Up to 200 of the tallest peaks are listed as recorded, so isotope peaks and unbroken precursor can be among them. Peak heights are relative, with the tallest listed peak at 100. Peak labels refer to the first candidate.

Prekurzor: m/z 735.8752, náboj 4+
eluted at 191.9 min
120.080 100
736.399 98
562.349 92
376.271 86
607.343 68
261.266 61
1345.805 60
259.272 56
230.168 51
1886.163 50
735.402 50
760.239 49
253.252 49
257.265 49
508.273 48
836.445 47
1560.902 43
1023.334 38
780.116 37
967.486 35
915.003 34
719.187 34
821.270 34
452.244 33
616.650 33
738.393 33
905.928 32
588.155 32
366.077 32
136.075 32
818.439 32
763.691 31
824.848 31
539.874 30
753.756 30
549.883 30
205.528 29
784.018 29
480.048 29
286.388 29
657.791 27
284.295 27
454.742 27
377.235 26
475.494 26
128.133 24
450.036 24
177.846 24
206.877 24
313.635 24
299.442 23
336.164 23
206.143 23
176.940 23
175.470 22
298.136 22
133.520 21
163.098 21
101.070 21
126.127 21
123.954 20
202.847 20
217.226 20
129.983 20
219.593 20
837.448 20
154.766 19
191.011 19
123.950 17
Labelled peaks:
- 376.271: y1
- 562.349: y2
- 377.235: b1
- 508.273: b2
- 607.343: b3
- 836.445: b5
- 967.486: b6
- 818.439: b5-H2O
- 101.070: imm(Q)
- 120.080: imm(F)
- 230.168: intact tag
- 126.127: reporter
- 128.133: reporter
- 837.448: b5 isotope
Match: (tmt)-FMVQTMFAPDGPIESQEQLWK(tmt)
Confidence in the match: probable, 90%
Mods: a TMT 6/10/11-plex tag on the N-terminus and a TMT 6/10/11-plex tag on K21; Elemental formula: C129[13C]8H208N28[15N]2O37S2; Monoisotopic mass: 2939.4967 Da; Error: -8.5 ppm; Measured neutral mass: 2939.472 Da

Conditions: Organism of origin: Mytilus galloprovincialis. Sample details: material: oocytes; multiplexed conditions: seawater control, DMSO 1.5 M, ethylene glycol 1.5 M, each cryoprotectant with flash freezing or monitored slow freezing; fraction: 7. Protease: trypsin. The instrument in this experiment was LTQ Orbitrap Elite.